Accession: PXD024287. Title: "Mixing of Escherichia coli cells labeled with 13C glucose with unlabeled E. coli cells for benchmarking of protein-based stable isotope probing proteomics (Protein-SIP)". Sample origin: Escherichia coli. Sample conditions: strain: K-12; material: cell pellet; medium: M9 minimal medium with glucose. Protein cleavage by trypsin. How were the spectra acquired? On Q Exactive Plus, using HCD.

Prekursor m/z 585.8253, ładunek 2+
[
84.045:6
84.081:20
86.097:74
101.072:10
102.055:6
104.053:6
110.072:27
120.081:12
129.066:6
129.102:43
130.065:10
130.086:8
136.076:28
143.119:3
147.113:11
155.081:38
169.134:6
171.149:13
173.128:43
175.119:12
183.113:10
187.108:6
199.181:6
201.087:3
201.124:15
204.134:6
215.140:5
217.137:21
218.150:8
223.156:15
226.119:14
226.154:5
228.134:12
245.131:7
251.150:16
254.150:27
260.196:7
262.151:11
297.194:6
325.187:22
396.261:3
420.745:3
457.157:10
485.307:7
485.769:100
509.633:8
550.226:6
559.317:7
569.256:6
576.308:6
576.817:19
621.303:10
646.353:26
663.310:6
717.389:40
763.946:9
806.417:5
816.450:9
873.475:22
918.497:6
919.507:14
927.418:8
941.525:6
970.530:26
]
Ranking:
* TVPGVASALAER (confidence 99%)
PTMs: none; Formula: C50H87N15O17; Calculated monoisotopic mass: 1169.6404 Da; Error: -3.7 ppm; Explained intensity: 53%; Backbone bonds with an ion: 7 of 11; Protein match: Cation efflux system protein CusA (cusA, Q8XBY1); Position in protein: 704-715; Neutral mass: 1169.636 Da; Residues the ladder does not order: T1-V2, A8-E11
Fragment annotation: {"84.045": "Imm-E-18", "86.097": "Imm-L/I", "102.055": "Imm-E", "155.081": "int(PG)", "173.128": "a(2)", "175.119": "y(1)", "183.113": "b(2)-18", "201.087": "int(AE)", "201.124": "b(2)", "228.134": "int(GVA)", "254.150": "int(VPG)", "325.187": "int(PGVA)", "485.769": "y(10)^2+", "559.317": "y(5)", "576.817": "precursor-18^2+", "646.353": "y(6)", "717.389": "y(7)", "816.450": "y(8)", "873.475": "y(9)", "970.530": "y(10)"}